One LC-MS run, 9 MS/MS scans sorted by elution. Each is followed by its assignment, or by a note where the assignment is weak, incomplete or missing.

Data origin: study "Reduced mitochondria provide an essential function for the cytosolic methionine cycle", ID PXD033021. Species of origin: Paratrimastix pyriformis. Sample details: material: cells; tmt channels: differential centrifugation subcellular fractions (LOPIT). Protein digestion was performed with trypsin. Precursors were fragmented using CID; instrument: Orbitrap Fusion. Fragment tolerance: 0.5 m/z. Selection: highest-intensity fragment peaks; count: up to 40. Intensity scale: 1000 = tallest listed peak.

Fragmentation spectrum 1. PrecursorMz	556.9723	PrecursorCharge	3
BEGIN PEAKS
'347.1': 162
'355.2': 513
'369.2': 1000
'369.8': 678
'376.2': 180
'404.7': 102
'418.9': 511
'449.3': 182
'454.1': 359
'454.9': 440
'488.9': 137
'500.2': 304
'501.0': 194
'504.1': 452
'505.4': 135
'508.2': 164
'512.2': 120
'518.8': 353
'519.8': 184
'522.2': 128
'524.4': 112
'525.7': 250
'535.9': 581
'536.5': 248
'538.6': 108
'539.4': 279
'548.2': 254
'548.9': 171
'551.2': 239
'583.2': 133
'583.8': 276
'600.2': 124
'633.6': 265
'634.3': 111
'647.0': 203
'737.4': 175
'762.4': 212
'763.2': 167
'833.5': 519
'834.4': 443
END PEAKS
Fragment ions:
376.2	y1
504.1	y2
762.4	y4
833.5	y5
600.2	b4
737.4	b5
369.2	b5^2
418.9	b6^2
454.1	b7^2
518.8	b8^2
583.2	b9^2 or b4-17
551.2	precursor-18^3
ID: (tmt)-QGQGHVAQ(deam)EQK(tmt)
Confidence: 80%
Next best: (tmt)-QGQGHVAQEQ(deam)K(tmt) (confidence 15%)
Organism: Paratrimastix pyriformis

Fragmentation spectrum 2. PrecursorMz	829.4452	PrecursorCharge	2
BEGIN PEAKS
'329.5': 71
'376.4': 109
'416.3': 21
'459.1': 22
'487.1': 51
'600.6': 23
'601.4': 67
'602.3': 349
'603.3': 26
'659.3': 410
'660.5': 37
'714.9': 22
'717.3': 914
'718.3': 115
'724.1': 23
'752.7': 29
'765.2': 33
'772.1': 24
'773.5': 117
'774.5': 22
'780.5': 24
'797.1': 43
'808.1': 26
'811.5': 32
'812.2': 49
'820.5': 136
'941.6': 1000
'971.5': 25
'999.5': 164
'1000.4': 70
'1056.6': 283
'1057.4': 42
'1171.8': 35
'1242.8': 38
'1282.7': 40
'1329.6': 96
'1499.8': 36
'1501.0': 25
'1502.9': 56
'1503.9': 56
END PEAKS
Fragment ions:
376.4	y1
659.3	y4
773.5	y5
941.6	y7
1056.6	y8
1171.8	y9
1242.8	y10
1329.6	y11
329.5	b1
416.3	b2
602.3	b4
717.3	b5
999.5	b8
1282.7	b11
971.5	a8
820.5	precursor-18^2
603.3	b4 13C
660.5	y4 13C
718.3	b5 13C
774.5	y5 13C
1000.4	b8 13C
1057.4	y8 13C
ID: (tmt)-VSADDPANPGQ(deam)K(tmt)
Confidence: 95%
PTMs: a TMT 6/10/11-plex tag on the N-terminus, deamidation on Q11 and a TMT 6/10/11-plex tag on K12 | Elemental formula: C65[13C]8H118N16[15N]2O25 | Calculated mass: 1656.8725 Da | Precursor error: +2.0 ppm | Organism: Paratrimastix pyriformis | Order taken from the database: P6-A7, P9-Q11

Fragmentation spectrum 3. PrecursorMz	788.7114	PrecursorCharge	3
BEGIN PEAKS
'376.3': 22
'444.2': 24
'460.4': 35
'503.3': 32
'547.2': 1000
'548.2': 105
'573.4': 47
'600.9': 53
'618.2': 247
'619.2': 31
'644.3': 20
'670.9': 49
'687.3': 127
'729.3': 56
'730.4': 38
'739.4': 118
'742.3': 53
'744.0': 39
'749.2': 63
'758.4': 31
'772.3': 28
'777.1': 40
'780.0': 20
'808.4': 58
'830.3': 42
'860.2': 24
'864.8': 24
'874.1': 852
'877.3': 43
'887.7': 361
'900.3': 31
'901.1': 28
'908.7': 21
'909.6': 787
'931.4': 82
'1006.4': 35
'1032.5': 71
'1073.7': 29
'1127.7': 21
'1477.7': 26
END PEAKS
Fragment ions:
547.2	y4
618.2	y5
749.2	y6
877.3	y7
1006.4	y8
1477.7	y13
739.4	y13^2
460.4	b2
573.4	b3
687.3	b4
887.7	b6
600.9	b9^2
644.3	b10^2
808.4	b13^2
874.1	b14^2
909.6	b15^2
860.2	y7-17
670.9	b11-18^2
758.4	a5
548.2	y4 13C
619.2	y5 13C
ID: (tmt)-MVLNVTPTDSAEQMAPC(cam)DR
Confidence: 99%
PTMs: a TMT 6/10/11-plex tag on the N-terminus and carbamidomethylation on C17 | Elemental formula: C94[13C]4H163N26[15N]O34S3 | Calculated mass: 2363.1122 Da | Precursor error: +0.1 ppm | Organism: Paratrimastix pyriformis | Order taken from the database: M1-V2, V5-T6, P7-D9, P16-R19

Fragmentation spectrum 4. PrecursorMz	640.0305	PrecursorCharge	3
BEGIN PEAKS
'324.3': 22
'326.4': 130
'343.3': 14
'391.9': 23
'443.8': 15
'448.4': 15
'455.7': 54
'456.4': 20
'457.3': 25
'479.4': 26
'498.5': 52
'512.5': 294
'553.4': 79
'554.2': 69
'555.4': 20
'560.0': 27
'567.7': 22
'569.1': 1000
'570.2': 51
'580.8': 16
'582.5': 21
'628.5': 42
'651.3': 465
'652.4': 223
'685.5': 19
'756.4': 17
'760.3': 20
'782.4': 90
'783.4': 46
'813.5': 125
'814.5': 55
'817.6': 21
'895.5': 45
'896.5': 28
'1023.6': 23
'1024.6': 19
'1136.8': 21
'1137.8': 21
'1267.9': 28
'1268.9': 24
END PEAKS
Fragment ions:
651.3	y6
326.4	y6^2
782.4	y7
391.9	y7^2
895.5	y8
553.4	y10^2
685.5	b5
813.5	b6
1023.6	b8
512.5	b8^2
1136.8	b9
569.1	b9^2
1267.9	b10
560.0	b9-18^2
652.4	y6 13C
783.4	y7 13C
814.5	b6 13C
896.5	y8 13C
1268.9	b10 13C
ID: (tmt)-AALAEQPILMPPPGQR
Confidence: 90%
PTMs: a TMT 6/10/11-plex tag on the N-terminus | Elemental formula: C83[13C]4H145N22[15N]O23S | Calculated mass: 1917.0709 Da | Precursor error: -0.6 ppm | Organism: Paratrimastix pyriformis | Order taken from the database: A1-E5, P7-I8, P11-R16

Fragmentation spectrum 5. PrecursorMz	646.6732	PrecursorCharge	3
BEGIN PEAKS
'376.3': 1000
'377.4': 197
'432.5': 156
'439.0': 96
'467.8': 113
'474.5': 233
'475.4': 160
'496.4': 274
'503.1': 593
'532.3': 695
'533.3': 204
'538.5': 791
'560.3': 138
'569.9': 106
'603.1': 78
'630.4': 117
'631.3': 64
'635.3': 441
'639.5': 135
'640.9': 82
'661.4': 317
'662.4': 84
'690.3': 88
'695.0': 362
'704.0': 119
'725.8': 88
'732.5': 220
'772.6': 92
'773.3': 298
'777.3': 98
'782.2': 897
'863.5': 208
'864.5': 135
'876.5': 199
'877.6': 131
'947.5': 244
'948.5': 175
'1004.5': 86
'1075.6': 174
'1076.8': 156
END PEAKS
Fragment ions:
376.3	y1
475.4	y2
661.4	y4
863.5	y6
432.5	y6^2
467.8	y7^2
496.4	y8^2
777.3	b4
876.5	b5
947.5	b6
1004.5	b7
503.1	b7^2
1075.6	b8
538.5	b8^2
639.5	b10^2
704.0	b11^2
732.5	b12^2
782.2	b13^2
695.0	b11-18^2
630.4	b3-18 or b10-18^2
640.9	precursor-18^3
377.4	y1 13C
662.4	y4 13C
864.5	y6 13C
877.6	b5 13C
948.5	b6 13C
ID: (tmt)-WTMEVAGAN(deam)SEGVK(tmt)
Confidence: 95%
PTMs: a TMT 6/10/11-plex tag on the N-terminus, deamidation on N9 and a TMT 6/10/11-plex tag on K14 | Elemental formula: C79[13C]8H138N18[15N]2O27S | Calculated mass: 1936.9970 Da | Precursor error: +0.4 ppm | Organism: Paratrimastix pyriformis | Order taken from the database: W1-E4, N9-S10

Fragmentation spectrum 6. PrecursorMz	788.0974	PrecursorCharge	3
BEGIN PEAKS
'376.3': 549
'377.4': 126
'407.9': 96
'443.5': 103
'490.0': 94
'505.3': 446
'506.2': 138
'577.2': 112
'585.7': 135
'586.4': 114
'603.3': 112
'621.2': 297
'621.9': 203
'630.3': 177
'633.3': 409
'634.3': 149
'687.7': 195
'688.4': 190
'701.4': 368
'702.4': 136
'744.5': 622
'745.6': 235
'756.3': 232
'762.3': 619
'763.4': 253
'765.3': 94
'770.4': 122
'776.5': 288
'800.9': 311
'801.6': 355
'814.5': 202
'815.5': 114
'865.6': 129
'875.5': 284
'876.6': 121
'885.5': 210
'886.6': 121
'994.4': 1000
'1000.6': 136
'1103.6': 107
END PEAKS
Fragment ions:
376.3	y1
505.3	y2
633.3	y3
762.3	y4
875.5	y5
1103.6	y7
701.4	b5
814.5	b6
407.9	b6^2
885.5	b7
443.5	b7^2
1000.6	b8
630.3	b11^2
744.5	b13^2
800.9	b14^2
865.6	b15^2
994.4	b17^2
377.4	y1 13C
506.2	y2 13C
634.3	y3 13C
702.4	b5 13C
763.4	y4 13C
815.5	b6 13C
876.6	y5 13C
886.6	b7 13C
ID: (tmt)-SAEAILADSTADLIEQEK(tmt)
Confidence: 99%
PTMs: a TMT 6/10/11-plex tag on the N-terminus and a TMT 6/10/11-plex tag on K18 | Elemental formula: C96[13C]8H174N22[15N]2O37 | Calculated mass: 2361.2681 Da | Precursor error: +1.0 ppm | Organism: Paratrimastix pyriformis | Order taken from the database: S1-I5, S9-A11, D12-L13

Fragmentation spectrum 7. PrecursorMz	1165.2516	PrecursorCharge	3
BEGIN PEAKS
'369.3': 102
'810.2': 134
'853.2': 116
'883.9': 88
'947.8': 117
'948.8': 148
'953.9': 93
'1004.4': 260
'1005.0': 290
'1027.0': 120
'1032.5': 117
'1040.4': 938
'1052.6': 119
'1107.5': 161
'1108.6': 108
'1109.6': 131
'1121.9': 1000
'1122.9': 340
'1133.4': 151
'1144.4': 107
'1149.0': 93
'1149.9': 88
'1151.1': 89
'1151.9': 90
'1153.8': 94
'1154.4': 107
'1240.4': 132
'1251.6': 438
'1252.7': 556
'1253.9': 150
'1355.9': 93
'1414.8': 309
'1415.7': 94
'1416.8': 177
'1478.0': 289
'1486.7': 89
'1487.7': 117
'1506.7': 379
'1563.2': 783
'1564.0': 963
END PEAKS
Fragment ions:
369.3	y3
810.2	y8
1154.4	y11
1251.6	y12
1414.8	y13
1107.5	b8
883.9	b14^2
948.8	b15^2
1005.0	b16^2
1040.4	b17^2
1121.9	b18^2
1506.7	b26^2
1563.2	b27^2
1108.6	b8 13C
1415.7	y13 13C
ID: (tmt)-VNHDAIDLAQ(deam)AEC(cam)VELAYPASWADAALPPR
Confidence: 40%
Next best: (tmt)-VN(deam)HDAIDLAQAEC(cam)VELAYPASWADAALPPR (confidence 35%); anything else (confidence 25%)

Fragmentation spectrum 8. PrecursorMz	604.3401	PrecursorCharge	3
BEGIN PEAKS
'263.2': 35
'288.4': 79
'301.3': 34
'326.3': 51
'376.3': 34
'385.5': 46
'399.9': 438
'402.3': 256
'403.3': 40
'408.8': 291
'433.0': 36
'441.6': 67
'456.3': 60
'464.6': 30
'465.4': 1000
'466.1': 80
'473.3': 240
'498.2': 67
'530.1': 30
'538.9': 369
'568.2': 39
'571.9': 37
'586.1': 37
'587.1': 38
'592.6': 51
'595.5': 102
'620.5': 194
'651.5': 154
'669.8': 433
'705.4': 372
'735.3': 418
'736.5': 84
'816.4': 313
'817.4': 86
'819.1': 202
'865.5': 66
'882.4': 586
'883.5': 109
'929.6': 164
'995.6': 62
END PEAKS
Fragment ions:
288.4	y2
402.3	y3
473.3	y4
620.5	y5
735.3	y6
882.4	y7
441.6	y7^2
995.6	y8
498.2	y8^2
571.9	y9^2
301.3	b1
568.2	b4
816.4	b6
408.8	b6^2
929.6	b7
465.4	b7^2
538.9	b8^2
669.8	b10^2
705.4	b11^2
819.1	b13^2
865.5	y7-17
651.5	b5-18
530.1	b8-18^2
403.3	y3 13C
736.5	y6 13C
817.4	b6 13C
883.5	y7 13C
ID: (tmt)-AVPATFLFDFANLR
Confidence: 99%
PTMs: a TMT 6/10/11-plex tag on the N-terminus | Elemental formula: C84[13C]4H132N19[15N]O21 | Calculated mass: 1809.9980 Da | Precursor error: +0.2 ppm | Organism: Paratrimastix pyriformis | Order taken from the database: V2-A4

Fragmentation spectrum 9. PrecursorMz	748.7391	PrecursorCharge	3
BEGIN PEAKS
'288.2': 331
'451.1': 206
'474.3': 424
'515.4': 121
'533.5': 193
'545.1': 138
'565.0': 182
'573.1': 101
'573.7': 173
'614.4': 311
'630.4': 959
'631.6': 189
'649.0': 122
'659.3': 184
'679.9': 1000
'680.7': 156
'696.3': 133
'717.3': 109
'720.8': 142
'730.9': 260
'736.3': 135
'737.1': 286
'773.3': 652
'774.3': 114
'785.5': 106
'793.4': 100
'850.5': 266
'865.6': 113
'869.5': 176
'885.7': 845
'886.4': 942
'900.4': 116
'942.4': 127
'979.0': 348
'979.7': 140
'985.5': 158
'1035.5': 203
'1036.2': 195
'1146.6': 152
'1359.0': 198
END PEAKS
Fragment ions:
288.2	y2
474.3	y3
545.1	y4
659.3	y5
773.3	y6
886.4	y7
985.5	y8
865.6	y15^2
515.4	b3
614.4	b4
900.4	b7
1146.6	b9
573.7	b9^2
630.4	b10^2
679.9	b11^2
736.3	b12^2
793.4	b13^2
850.5	b14^2
885.7	b15^2
979.0	b16^2
1035.5	b17^2
869.5	y7-17
565.0	b9-18^2
774.3	y6 13C
ID: (tmt)-N(deam)GIVQGTMDLVLNNAWLR
Confidence: 98%
PTMs: a TMT 6/10/11-plex tag on the N-terminus and deamidation on N1 | Elemental formula: C96[13C]4H163N26[15N]O29S | Calculated mass: 2243.1935 Da | Precursor error: +0.9 ppm | Organism: Paratrimastix pyriformis | Order taken from the database: N1-I3, Q5-T7, M8-D9